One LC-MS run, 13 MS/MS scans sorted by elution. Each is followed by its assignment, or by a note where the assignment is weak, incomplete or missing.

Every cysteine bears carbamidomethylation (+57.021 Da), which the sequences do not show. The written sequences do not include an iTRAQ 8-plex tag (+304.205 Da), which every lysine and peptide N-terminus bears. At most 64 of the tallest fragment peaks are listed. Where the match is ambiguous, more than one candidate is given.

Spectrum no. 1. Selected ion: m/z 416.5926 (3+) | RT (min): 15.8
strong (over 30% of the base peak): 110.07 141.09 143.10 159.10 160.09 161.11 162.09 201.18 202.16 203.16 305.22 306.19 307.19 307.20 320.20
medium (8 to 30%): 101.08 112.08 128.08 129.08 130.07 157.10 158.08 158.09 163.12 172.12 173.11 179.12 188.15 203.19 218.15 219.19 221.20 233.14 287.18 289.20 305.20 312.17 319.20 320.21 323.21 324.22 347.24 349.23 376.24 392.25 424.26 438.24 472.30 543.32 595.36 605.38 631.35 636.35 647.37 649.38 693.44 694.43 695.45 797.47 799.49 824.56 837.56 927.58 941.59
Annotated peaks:
y5	799.49
b1	392.25
y3++	323.21
Plausible peptides:
- SGGPPPK (40%)
Measured neutral mass: 1246.756 Da

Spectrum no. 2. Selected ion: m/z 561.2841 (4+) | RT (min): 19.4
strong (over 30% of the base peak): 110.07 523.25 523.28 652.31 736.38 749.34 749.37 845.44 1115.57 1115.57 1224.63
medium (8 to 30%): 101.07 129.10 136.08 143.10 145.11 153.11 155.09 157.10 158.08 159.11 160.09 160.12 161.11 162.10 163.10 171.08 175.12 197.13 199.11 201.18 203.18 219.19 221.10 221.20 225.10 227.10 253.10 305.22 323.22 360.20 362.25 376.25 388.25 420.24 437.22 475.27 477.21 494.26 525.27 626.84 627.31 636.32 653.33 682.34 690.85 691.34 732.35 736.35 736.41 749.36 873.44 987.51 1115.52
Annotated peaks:
imm. H	110.07
b4	736.38
y5	652.31
y4	523.25
b7	1115.57
a5	845.44
b5	873.44
b5++	437.22
y1	175.12
imm. Q	101.07
y6	749.36
imm. Y	136.08
y3	360.20
b9++	690.85
b9-NH3++	682.34
Plausible peptides:
- TSQDHLEHQIPEYQGR (99%)
Species: Felis catus
Measured neutral mass: 2241.107 Da

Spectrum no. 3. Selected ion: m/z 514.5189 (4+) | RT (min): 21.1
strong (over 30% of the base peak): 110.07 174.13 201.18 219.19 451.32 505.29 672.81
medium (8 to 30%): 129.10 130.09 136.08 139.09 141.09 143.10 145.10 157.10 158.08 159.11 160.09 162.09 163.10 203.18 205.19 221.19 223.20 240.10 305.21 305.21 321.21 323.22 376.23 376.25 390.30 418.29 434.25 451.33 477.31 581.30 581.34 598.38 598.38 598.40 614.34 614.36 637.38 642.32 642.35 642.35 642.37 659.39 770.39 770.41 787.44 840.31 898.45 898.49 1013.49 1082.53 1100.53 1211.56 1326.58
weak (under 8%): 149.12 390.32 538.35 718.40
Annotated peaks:
y1	451.32
b9++	672.81
b2	505.29
imm. H	110.07
b6	1013.49
b1	376.25
b4	770.41
cleaved tag	305.21
b9-H2O	1326.58
b3	642.35
a3	614.36
b7	1100.53
y2	598.38
b8-H2O	1211.56
Plausible peptides:
- AEHQQDSEDLFK (99%)
Species: Felis catus
Measured neutral mass: 2054.046 Da

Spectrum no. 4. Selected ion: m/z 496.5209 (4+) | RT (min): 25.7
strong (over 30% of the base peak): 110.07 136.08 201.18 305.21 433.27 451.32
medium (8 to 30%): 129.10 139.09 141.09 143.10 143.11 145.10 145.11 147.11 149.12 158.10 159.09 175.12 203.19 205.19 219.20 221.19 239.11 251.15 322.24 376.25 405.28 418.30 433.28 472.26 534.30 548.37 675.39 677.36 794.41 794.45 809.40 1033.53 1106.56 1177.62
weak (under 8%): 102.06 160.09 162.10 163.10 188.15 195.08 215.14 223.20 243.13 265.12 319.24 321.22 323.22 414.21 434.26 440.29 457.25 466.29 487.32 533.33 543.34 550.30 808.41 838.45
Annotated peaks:
cleaved tag	305.21
b1	433.27
imm. H	110.07
y1	451.32
imm. Y	136.08
y4	794.45
a1	405.28
b3	675.39
b4	838.45
Plausible peptides:
- QLEYLHTPDMK (90%)
Species: Felis catus
Measured neutral mass: 1982.054 Da

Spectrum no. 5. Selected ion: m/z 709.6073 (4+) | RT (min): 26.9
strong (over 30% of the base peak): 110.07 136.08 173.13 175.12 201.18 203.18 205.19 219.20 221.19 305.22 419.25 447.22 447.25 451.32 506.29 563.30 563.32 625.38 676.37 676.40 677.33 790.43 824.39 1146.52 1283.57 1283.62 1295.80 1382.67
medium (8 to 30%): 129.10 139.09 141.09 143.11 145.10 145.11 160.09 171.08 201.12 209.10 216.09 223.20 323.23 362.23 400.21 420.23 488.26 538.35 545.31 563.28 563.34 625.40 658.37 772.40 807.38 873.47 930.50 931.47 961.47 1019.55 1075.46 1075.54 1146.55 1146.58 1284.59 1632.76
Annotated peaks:
b4	563.32
imm. H	110.07
b5	676.40
y1	175.12
imm. Y	136.08
y12	1283.57
y7	677.33
b6	790.43
cleaved tag	305.22
b3	506.29
y11	1146.52
y8	824.39
y13	1382.67
b7-H2O	873.47
b1	362.23
b8-H2O	930.50
y15	1632.76
b5-H2O	658.37
y3++	160.09
b9	1019.55
b8-NH3	931.47
y8-NH3	807.38
Plausible peptides:
- GGSGLNTGAALSYVHANHFTEAGGSR (99%)
Species: Felis catus
Measured neutral mass: 2834.400 Da

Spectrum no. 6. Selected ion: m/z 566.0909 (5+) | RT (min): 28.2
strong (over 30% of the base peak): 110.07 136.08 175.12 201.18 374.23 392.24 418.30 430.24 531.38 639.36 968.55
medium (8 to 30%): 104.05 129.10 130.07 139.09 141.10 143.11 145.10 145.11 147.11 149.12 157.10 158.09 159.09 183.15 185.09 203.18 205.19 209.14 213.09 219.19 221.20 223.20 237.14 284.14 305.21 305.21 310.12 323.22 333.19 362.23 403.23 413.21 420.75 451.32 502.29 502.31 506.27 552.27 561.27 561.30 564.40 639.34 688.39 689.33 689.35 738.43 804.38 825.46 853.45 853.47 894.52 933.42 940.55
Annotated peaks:
y4	430.24
b1	392.24
y1	175.12
imm. Y	136.08
imm. W	159.09
y4-NH3	413.21
y1-NH3	158.09
y3	333.19
y8	804.38
y7	689.35
y9	933.42
y5	561.27
imm. M	104.05
Plausible peptides:
- SPWSNKYDPPLEDGAMPSAR (90%)
Species: Felis catus
Measured neutral mass: 2825.418 Da

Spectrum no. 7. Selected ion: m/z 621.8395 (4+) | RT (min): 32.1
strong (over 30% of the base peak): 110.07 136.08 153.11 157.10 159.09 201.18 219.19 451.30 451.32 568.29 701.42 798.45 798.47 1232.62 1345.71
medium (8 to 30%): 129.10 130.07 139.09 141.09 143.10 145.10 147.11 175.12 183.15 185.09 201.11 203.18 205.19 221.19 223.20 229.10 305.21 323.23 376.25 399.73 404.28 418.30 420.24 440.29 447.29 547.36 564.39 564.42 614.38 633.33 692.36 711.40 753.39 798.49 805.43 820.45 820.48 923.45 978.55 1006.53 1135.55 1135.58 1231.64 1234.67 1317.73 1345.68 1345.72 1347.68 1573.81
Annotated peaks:
y1	451.32
b8	1232.62
imm. Y	136.08
b7++	568.29
b9	1345.71
y4	798.47
y3	701.42
y2	614.38
b6	1006.53
b7	1135.58
b11	1573.81
y4++	399.73
Plausible peptides:
- RLMDGEEPLPMLPSYK (99%)
Species: Felis catus
Measured neutral mass: 2483.329 Da

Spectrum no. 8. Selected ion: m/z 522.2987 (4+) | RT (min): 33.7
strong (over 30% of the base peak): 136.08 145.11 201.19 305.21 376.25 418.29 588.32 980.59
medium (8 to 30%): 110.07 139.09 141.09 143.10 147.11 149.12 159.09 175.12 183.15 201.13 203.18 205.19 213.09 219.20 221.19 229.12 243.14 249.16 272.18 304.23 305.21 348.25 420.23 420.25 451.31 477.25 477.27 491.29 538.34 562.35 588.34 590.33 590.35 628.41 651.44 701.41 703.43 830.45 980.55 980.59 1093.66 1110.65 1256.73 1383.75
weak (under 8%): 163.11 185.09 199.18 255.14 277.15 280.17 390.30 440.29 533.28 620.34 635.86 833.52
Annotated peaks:
b1	376.25
imm. Y	136.08
b3	588.32
cleaved tag	305.21
y5	980.59
y2	272.18
y7	1256.73
y6	1093.66
b5	830.45
y1	175.12
b4	701.41
a1	348.25
y2-NH3	255.14
y4	833.52
Plausible peptides:
- APDLEYLFEKPR (99%)
Species: Felis catus
Measured neutral mass: 2085.166 Da

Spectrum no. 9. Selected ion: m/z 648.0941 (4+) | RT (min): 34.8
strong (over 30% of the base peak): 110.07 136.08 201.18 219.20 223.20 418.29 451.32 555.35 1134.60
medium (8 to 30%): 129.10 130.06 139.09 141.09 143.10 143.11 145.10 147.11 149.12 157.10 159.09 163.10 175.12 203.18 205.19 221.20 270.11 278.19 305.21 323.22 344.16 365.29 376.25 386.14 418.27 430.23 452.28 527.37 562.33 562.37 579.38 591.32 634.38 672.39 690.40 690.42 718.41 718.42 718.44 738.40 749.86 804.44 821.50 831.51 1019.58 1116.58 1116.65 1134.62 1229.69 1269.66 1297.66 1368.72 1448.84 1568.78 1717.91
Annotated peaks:
imm. Y	136.08
y1	451.32
b7	1134.60
b1	418.29
b2	555.35
imm. H	110.07
cleaved tag	305.21
b3	718.42
b9	1368.72
b2++	278.19
b4	831.51
y2	579.38
a2	527.37
b8	1297.66
b11	1568.78
a3	690.42
y3-NH3	690.40
b7-H2O	1116.58
y4-NH3	804.44
y4	821.50
b6	1019.58
Plausible peptides:
- LHYIMGDYAEALSNQQK (99%)
Species: Felis catus
Measured neutral mass: 2588.347 Da

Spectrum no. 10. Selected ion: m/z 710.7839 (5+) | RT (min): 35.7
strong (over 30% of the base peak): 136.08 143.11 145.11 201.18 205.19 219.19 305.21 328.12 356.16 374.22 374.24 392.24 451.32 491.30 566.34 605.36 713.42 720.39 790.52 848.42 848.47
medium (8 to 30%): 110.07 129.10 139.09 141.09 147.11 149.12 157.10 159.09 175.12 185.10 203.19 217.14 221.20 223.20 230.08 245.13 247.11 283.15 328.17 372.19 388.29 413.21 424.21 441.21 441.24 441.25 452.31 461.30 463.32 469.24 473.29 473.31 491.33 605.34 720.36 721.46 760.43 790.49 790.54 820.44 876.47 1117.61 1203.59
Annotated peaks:
y1	451.32
internal PDD	328.12
b4	720.39
b1	392.24
imm. Y	136.08
internal PSGN	356.16
y2	566.34
cleaved tag	305.21
b2	491.30
y3	713.42
internal PFLK	790.52
b3	605.36
internal PSGNL	469.24
b2-H2O	473.31
y4	876.47
a2	463.32
y6	1117.61
b9	1203.59
internal SGNL	372.19
Plausible peptides:
- SVNDQPSGNLPFLKPDDIQYFDK (90%)
Species: Felis catus
Measured neutral mass: 3548.883 Da

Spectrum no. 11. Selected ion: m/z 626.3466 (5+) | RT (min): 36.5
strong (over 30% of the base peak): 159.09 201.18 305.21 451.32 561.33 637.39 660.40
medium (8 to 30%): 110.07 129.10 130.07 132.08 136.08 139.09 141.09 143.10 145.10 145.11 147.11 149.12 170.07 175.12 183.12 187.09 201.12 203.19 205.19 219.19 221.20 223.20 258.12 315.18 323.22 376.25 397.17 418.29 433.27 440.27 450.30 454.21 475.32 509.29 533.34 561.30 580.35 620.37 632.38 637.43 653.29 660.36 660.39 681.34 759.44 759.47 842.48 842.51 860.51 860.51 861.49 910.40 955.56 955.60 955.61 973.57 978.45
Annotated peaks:
y1	451.32
imm. W	159.09
y2	637.39
b3	561.33
b4	660.40
cleaved tag	305.21
imm. H	110.07
b6-H2O	842.51
b1	376.25
b2	433.27
internal PPSD	397.17
b5	759.47
y2-NH3	620.37
internal WA	258.12
internal VT	201.12
a3	533.34
b6	860.51
b7-H2O	955.60
Plausible peptides:
- AGQVVTIWAAGAGATHSPPSDLVWK (90%)
Species: Felis catus
Measured neutral mass: 3126.697 Da

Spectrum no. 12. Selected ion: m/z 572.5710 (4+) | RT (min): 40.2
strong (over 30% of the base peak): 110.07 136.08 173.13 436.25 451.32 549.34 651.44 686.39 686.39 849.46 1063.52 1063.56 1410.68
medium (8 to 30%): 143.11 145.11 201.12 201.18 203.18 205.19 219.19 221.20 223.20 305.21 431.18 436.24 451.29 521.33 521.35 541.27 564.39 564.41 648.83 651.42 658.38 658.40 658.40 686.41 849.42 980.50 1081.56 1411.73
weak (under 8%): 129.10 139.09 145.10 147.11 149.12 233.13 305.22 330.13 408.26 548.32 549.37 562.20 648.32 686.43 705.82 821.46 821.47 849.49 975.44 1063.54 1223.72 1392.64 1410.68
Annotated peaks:
y1	451.32
b9	1410.68
b2	549.34
b4	849.46
b1	436.25
b3	686.39
imm. H	110.07
internal TV-CO	173.13
y3	651.44
imm. Y	136.08
b5	980.50
y2	564.41
internal TV	201.12
b6++	541.27
internal TVDD	431.18
a2	521.35
b6	1081.56
a3	658.40
a4	821.46
b6-H2O	1063.54
internal VDD	330.13
b8++	648.32
a1	408.26
b9-H2O	1392.64
Plausible peptides:
- MLHYMTVDDLLSLK (99%)
Species: Felis catus
Measured neutral mass: 2286.255 Da

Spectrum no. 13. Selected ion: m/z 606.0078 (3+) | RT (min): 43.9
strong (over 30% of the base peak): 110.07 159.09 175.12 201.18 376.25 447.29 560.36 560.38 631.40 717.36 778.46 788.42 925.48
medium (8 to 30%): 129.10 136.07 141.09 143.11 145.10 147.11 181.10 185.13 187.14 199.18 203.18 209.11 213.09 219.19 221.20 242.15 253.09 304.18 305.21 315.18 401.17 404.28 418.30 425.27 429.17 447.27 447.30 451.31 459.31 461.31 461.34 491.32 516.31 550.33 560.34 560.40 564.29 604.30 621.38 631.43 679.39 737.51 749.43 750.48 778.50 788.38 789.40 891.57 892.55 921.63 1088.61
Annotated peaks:
imm. H	110.07
y1	175.12
b2	447.29
y7	925.48
y5	717.36
b1	376.25
y6	788.42
imm. W	159.09
b3	560.38
b6	891.57
y3-NH3	401.17
b8++	550.33
Plausible peptides:
- AAIAFLHALWQDR (99%)
Species: Felis catus
Measured neutral mass: 1815.002 Da

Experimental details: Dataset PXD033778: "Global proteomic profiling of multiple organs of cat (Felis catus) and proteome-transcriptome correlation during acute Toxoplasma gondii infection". Sampled organism(s): Felis catus. Sample details: time: 7 days post-infection. Proteins were proteolysed with trypsin. The peptides were measured on TripleTOF 5600.